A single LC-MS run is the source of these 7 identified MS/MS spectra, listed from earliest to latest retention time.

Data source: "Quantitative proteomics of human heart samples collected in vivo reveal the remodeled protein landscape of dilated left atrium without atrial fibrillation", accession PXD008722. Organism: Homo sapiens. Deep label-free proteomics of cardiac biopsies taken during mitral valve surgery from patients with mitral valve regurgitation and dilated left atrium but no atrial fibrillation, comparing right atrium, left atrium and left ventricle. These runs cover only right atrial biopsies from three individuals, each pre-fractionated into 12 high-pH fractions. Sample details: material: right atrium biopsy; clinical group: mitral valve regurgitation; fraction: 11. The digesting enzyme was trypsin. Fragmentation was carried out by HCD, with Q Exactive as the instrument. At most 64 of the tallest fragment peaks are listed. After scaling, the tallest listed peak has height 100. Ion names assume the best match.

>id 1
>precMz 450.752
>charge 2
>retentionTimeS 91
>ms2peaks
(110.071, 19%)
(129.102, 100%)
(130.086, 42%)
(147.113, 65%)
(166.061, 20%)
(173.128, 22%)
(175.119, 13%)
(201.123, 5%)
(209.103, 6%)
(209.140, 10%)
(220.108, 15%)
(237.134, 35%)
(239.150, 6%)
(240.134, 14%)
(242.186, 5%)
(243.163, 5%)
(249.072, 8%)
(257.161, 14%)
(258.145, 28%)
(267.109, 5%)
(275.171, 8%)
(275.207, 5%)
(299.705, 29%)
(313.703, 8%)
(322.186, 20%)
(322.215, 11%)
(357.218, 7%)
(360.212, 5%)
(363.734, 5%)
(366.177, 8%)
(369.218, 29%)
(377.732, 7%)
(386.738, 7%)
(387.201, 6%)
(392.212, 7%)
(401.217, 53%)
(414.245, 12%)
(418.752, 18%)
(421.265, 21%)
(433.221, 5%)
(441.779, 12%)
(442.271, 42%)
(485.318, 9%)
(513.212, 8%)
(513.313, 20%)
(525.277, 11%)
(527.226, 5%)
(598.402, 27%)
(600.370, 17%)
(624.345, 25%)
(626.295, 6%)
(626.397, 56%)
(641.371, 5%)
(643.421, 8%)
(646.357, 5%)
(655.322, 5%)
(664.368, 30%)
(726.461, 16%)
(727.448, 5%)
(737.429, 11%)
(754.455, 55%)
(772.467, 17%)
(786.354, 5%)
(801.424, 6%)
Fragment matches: {"immonium H": 110.071, "y1-H2O": 129.102, "y1-NH3": 130.086, "y1": 147.113, "a2": 209.140, "b2": 237.134, "y2": 275.207, "b3": 366.177, "y6-CH4SO++": 369.218, "y6-H2O++": 392.212, "y6++": 401.217, "precursor-CH4SO++": 418.752, "b4": 513.212, "internal HEM[+15.9949]L": 527.226, "y5-CH4SO": 600.370, "b5": 626.295, "y5-H2O": 646.357, "y5": 664.368, "y6-CH4SO": 737.429, "y6": 801.424}
Possible identities:
- VHEM[+15.9949]LKK (0.99)
Modified residues: oxidation on M4; Elemental formula: C39H69N11O11S; Explained intensity: 43%; Bond coverage: 6 of 6

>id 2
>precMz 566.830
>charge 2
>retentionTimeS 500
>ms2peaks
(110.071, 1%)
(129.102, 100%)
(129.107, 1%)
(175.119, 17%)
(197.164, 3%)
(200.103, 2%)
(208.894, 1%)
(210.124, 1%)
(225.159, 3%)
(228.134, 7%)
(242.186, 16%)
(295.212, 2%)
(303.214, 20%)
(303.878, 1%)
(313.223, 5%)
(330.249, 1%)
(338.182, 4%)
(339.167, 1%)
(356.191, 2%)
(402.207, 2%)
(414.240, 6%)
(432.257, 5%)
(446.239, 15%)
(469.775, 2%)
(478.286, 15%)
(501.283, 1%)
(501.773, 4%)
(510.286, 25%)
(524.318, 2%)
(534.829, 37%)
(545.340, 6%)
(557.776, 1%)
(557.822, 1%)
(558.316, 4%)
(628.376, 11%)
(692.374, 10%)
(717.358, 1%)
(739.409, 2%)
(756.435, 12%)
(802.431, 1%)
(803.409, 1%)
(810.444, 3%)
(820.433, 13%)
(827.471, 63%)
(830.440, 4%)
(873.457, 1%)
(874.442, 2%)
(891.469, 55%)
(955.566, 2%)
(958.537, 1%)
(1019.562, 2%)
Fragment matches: {"y1": 175.119, "internal AQ": 200.103, "b2-NH3": 225.159, "b2": 242.186, "b3-H2O": 295.212, "y2": 303.214, "b3": 313.223, "y5-NH3++": 338.182, "y6-NH3++": 402.207, "y7-CH4SO++": 414.240, "y3": 432.257, "y7++": 446.239, "y8-CH4SO++": 478.286, "y8-H2O++": 501.283, "y8-NH3++": 501.773, "y8++": 510.286, "b5-CH4SO": 524.318, "precursor-CH4SO++": 534.829, "y4": 545.340, "precursor-H2O++": 557.822, "precursor-NH3++": 558.316, "y5-CH4SO": 628.376, "y5": 692.374, "y6-CH4SO": 756.435, "y6-NH3": 803.409, "y6": 820.433, "y7-CH4SO": 827.471, "b7": 830.440, "y7-H2O": 873.457, "y7-NH3": 874.442, "y7": 891.469, "y8-CH4SO": 955.566, "b8": 958.537, "y8": 1019.562}
Possible identities:
- LKAQM[+15.9949]IEKR (0.99)
Modified residues: oxidation on M5; Elemental formula: C48H89N15O14S; Explained intensity: 74%; Bond coverage: 8 of 8

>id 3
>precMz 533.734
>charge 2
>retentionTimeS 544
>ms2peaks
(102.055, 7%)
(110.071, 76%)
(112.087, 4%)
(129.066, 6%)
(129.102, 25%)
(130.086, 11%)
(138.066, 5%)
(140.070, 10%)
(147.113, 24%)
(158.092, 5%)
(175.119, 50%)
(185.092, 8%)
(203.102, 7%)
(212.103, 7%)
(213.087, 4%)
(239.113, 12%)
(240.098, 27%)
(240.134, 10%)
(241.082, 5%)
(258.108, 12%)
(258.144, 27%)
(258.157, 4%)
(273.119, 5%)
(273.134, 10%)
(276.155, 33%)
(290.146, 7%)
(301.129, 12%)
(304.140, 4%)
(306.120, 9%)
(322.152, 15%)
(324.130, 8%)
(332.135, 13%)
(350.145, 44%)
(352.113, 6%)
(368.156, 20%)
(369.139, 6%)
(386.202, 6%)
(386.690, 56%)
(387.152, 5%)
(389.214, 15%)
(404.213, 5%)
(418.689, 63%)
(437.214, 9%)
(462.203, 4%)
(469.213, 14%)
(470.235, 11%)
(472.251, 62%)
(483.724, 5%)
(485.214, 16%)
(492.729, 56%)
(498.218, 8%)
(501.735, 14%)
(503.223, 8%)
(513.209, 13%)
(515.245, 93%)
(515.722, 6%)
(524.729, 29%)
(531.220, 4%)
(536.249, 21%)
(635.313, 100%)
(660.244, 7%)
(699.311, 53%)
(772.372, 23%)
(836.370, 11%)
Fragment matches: {"a1": 102.055, "immonium H": 110.071, "immonium R-NH3": 112.087, "y1-NH3": 158.092, "y1": 175.119, "a2": 203.102, "b2-H2O": 213.087, "y2-NH3": 273.119, "y2": 290.146, "b3-H2O": 350.145, "b3": 368.156, "y6-CH4SO++": 386.690, "y3": 389.214, "y6++": 418.689, "y7-CH4SO++": 437.214, "y7++": 469.213, "y4-CH4SO": 472.251, "precursor-CH4SO++": 501.735, "a4": 503.223, "b4-H2O": 513.209, "precursor-H2O++": 524.729, "b4": 531.220, "y4": 536.249, "y5-CH4SO": 635.313, "b5-H2O": 660.244, "y5": 699.311, "y6-CH4SO": 772.372, "y6": 836.370}
Possible identities:
- ETHYM[+15.9949]VDR (0.99)
Modified residues: oxidation on M5; Elemental formula: C44H67N13O16S; Explained intensity: 58%; Bond coverage: 7 of 7

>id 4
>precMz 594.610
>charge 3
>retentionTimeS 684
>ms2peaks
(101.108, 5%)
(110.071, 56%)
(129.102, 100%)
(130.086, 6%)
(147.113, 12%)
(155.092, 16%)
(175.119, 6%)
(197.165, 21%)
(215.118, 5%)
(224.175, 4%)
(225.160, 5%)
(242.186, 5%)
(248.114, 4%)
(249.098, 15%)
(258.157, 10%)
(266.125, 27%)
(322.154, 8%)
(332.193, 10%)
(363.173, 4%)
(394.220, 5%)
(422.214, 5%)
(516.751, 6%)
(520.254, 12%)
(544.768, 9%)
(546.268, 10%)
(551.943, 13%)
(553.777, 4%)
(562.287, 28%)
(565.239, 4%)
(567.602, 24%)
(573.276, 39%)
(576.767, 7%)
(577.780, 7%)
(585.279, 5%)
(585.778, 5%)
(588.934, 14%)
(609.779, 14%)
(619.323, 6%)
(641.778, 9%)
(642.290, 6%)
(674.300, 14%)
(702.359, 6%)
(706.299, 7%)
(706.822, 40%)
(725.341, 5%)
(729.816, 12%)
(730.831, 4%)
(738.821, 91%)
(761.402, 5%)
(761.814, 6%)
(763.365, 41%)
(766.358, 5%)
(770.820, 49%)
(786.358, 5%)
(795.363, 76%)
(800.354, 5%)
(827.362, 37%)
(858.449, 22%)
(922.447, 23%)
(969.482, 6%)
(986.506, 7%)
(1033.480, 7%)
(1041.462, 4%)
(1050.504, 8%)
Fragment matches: {"a1": 101.108, "y1": 175.119, "b2-H2O": 224.175, "b2-NH3": 225.160, "b2": 242.186, "y2-CH4SO": 258.157, "y2": 322.154, "b9++": 544.768, "y4": 565.239, "precursor-CH4SO+++": 573.276, "precursor-NH3+++": 588.934, "y10-CH4SO++": 609.779, "y10++": 641.778, "y11-CH4SO++": 674.300, "y11++": 706.299, "b12++": 730.831, "y12-CH4SO++": 738.821, "y12-H2O++": 761.814, "y12++": 770.820, "y13-CH4SO++": 795.363, "y13++": 827.362}
Possible identities:
- KIEEVRDAM[+15.9949]ENEM[+15.9949]R (0.99)
Modified residues: oxidation on M9 and oxidation on M13; Elemental formula: C70H120N22O28S2; Explained intensity: 40%; Bond coverage: 8 of 13

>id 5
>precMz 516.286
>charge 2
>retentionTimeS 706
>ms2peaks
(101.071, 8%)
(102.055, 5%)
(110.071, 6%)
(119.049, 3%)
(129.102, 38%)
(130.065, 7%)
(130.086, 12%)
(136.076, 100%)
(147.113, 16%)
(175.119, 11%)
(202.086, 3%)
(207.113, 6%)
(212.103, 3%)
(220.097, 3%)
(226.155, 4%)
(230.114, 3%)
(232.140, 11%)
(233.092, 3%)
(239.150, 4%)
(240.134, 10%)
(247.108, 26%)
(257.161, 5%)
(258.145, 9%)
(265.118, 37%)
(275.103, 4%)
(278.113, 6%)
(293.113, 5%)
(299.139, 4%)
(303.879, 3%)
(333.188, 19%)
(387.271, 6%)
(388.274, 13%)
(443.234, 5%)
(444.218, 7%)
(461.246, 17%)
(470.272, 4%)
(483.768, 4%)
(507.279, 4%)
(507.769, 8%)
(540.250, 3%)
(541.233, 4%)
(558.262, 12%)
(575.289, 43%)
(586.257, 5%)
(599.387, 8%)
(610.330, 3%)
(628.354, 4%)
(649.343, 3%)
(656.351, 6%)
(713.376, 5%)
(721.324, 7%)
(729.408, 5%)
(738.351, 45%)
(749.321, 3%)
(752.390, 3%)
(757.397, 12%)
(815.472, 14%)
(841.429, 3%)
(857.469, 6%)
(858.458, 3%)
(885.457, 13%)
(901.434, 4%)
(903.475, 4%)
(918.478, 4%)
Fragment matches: {"immonium Q": 101.071, "immonium E": 102.055, "y1-H2O": 129.102, "y1-NH3": 130.086, "y1": 147.113, "y2-H2O": 257.161, "y2-NH3": 258.145, "b7++": 443.234, "b4": 470.272, "precursor-H2O++": 507.279, "precursor-NH3++": 507.769, "a5": 628.354, "b5": 656.351, "a6": 729.408, "b6": 757.397, "b7": 885.457, "y7": 918.478}
Possible identities:
- IAREWTQK (0.85)
- anything else (0.15)
Modified residues: none; Elemental formula: C46H74N14O13; Explained intensity: 24%; Bond coverage: 5 of 7

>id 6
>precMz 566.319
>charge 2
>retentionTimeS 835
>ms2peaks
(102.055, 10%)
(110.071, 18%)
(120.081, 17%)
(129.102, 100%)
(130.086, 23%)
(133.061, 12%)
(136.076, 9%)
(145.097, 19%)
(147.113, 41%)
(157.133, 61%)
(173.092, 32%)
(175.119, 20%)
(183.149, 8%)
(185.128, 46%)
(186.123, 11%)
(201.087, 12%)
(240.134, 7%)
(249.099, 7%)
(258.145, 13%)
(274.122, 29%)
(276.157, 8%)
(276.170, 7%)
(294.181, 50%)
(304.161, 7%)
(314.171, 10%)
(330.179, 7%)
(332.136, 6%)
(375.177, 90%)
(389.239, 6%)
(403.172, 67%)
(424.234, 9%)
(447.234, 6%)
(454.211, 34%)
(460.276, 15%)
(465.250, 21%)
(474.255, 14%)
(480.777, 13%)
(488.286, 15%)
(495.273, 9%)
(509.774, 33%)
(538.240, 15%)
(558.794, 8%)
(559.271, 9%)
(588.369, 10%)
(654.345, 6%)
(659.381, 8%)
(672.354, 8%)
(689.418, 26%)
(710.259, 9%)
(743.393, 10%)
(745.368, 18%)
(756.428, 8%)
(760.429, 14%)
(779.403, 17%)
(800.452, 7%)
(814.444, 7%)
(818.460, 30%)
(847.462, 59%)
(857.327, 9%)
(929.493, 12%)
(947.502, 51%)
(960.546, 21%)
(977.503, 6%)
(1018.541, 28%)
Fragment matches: {"immonium E": 102.055, "y1-H2O": 129.102, "y1-NH3": 130.086, "y1": 147.113, "a2": 157.133, "b2": 185.128, "y2-H2O": 258.145, "y2": 276.157, "b3": 314.171, "y3": 389.239, "y4": 460.276, "y8-H2O++": 465.250, "y8++": 474.255, "y9++": 509.774, "y5": 588.369, "b6-H2O": 654.345, "b6": 672.354, "y6": 689.418, "b7": 743.393, "y7-H2O": 800.452, "y7": 818.460, "y8-H2O": 929.493, "y8": 947.502, "y9": 1018.541}
Possible identities:
- LAEETKALEK (0.99)
Modified residues: none; Elemental formula: C49H86N12O18; Explained intensity: 45%; Bond coverage: 9 of 9

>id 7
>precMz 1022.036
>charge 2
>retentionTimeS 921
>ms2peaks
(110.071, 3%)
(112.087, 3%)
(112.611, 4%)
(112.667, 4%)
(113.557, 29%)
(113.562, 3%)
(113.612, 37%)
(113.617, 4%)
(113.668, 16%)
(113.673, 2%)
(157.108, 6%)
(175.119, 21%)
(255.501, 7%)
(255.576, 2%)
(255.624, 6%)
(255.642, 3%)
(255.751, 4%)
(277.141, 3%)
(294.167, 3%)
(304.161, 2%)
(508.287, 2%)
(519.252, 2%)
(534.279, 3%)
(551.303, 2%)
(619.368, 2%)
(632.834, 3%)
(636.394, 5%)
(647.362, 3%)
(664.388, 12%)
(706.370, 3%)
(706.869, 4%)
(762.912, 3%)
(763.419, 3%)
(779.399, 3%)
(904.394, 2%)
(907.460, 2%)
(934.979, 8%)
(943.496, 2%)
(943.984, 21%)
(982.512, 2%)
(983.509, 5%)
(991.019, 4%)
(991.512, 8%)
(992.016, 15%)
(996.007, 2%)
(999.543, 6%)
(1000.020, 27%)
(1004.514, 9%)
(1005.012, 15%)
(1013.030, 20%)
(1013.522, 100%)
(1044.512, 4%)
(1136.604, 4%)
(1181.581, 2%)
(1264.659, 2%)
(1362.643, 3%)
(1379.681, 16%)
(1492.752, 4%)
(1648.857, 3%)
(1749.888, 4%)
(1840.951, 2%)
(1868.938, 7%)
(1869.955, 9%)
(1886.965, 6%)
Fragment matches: {"immonium H": 110.071, "immonium R-NH3": 112.087, "y1-H2O": 157.108, "y1": 175.119, "b2-NH3": 277.141, "b2": 294.167, "y2": 304.161, "y4": 519.252, "b5-NH3": 534.279, "b5": 551.303, "b11++": 632.834, "a6": 636.394, "b6-NH3": 647.362, "b6": 664.388, "b12++": 706.370, "b12++ 13C": 706.869, "b13++": 762.912, "b13++ 13C": 763.419, "y6": 779.399, "y7": 907.460, "b16++": 934.979, "y16++": 943.984, "b9-NH3": 982.512, "b9": 999.543, "precursor-H2O++": 1013.030, "precursor-NH3++": 1013.522, "y8": 1044.512, "b10": 1136.604, "y9": 1181.581, "b11": 1264.659, "y11-NH3": 1362.643, "y11": 1379.681, "y12": 1492.752, "y14": 1648.857, "y15": 1749.888, "a16": 1840.951, "b16": 1868.938, "b16 13C": 1869.955, "y16": 1886.965}
Possible identities:
- RHTGVIPTHHQFITNER (0.99)
Modified residues: none; Elemental formula: C89H139N31O25; Explained intensity: 59%; Bond coverage: 13 of 16